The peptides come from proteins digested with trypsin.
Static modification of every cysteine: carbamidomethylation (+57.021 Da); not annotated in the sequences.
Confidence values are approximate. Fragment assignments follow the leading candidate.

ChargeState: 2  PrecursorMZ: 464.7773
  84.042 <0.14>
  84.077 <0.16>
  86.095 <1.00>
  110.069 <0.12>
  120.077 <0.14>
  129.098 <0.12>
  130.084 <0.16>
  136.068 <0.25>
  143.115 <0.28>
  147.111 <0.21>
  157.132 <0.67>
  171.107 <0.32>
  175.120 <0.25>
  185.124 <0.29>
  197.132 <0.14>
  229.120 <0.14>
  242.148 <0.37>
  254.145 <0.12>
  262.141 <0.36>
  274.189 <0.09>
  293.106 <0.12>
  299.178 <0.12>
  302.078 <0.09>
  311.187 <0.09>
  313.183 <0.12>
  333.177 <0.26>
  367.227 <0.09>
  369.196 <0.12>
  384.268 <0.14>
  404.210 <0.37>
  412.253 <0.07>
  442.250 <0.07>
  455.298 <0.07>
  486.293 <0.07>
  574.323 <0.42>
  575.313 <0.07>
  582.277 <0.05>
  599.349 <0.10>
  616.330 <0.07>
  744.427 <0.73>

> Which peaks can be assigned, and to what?
86.095 imm. L/I; 744.427 y8; 157.132 a2; 574.323 y6; 404.210 y4; 242.148 b3; 262.141 y2; 185.124 b2; 333.177 y3; 147.111 y1; 130.084 y1-NH3; 129.098 y1-H2O; 313.183 int. GIAA; 412.253 b5

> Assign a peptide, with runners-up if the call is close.
ALGLGIAADK 99%